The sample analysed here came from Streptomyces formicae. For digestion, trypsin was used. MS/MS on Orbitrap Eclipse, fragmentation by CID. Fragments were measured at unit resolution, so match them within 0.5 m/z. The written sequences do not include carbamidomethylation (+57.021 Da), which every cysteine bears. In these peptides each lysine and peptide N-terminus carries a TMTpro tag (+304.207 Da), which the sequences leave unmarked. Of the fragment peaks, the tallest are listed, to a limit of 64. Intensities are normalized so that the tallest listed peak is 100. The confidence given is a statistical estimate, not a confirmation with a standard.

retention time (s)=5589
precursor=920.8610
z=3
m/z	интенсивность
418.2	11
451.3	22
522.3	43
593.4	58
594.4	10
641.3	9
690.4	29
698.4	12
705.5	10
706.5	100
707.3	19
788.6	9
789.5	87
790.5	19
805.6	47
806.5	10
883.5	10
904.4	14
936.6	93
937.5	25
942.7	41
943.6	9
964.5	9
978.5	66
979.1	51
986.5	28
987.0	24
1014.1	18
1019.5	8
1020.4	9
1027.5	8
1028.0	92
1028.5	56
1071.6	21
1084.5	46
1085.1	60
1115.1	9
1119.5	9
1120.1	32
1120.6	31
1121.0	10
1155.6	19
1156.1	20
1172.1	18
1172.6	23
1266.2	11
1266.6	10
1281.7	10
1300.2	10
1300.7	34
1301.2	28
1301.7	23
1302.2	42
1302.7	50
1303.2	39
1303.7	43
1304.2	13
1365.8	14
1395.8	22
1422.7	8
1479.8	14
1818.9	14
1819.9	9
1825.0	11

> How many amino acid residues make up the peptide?
Length: 21 residues.

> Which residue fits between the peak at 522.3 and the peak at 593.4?
gap=71.1; residue=alanine (A); residue mass=71.0

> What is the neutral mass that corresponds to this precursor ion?
First m/z − 1.00728, then × 3: 2759.561 Da.

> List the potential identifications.
LNSAVFPGFQGGPLEHVIAAK
Estimated confidence: 99%

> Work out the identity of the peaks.
y1 (451.3), y2 (522.3), y3 (593.4), y4 (706.5), y5 (805.6), y6 (942.7), y9 (1281.7), y11 (1395.8), y11(2+) (698.4), y15 (1825.0), y16(2+) (986.5), y19(2+) (1115.1), y20(2+) (1172.6), b1 (418.2), b4 (690.4), b5 (789.5), b6 (936.6), b10 (1365.8), b11 (1422.7), b12 (1479.8), b15 (1818.9), b16(2+) (978.5), b17(2+) (1028.0), b18(2+) (1085.1), b19(2+) (1120.1), b20(2+) (1156.1), y5-17 (788.6), y7 or y18(2+) (1071.6), y3 iso1 (594.4), y4 iso1 (707.3), b5 iso1 (790.5), y5 iso1 (806.5), b6 iso1 (937.5), y6 iso1 (943.6), b15 iso1 (1819.9)

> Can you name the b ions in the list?
b1, b4, b5, b6, b10, b11, b12, b15, b16, b17, b18, b19 and b20.